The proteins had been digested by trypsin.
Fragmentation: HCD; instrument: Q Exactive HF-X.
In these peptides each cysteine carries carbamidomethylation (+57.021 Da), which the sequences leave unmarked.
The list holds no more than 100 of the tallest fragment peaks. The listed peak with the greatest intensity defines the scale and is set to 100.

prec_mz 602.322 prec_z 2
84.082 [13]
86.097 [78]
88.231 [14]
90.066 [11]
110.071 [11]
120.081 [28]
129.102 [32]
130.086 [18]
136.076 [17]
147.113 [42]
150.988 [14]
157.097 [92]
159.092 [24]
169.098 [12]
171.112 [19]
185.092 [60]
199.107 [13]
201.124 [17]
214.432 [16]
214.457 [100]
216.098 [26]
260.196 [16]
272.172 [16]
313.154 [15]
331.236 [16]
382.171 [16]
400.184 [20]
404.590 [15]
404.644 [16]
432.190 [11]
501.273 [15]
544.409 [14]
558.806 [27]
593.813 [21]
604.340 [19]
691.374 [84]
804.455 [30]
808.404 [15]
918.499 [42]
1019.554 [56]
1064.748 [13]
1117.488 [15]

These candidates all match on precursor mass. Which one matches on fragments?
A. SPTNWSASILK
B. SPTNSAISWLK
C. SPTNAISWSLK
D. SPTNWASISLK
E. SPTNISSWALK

Option: E; peptide: SPTNISSWALK. Matches (b and y ions) = 8 for A, 8 for B, 8 for C, 8 for D and 11 for E.

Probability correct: 0.99
Fragment ions:
| m/z | ion |
|---|---|
| 84.082 | immonium K-17 |
| 86.097 | immonium L/I |
| 129.102 | y1-18 |
| 130.086 | y1-17 |
| 147.113 | y1 |
| 157.097 | a2 |
| 159.092 | immonium W |
| 171.112 | internal PT-28 |
| 185.092 | b2 |
| 199.107 | internal PT |
| 201.124 | internal IS |
| 216.098 | internal TN |
| 260.196 | y2 |
| 331.236 | y3 |
| 382.171 | b4-18 |
| 400.184 | b4 |
| 432.190 | internal SSWA |
| 501.273 | y9-18(2+) |
| 558.806 | y10(2+) |
| 593.813 | precursor-17(2+) |
| 604.340 | y5 |
| 691.374 | y6 |
| 804.455 | y7 |
| 918.499 | y8 |
| 1019.554 | y9 |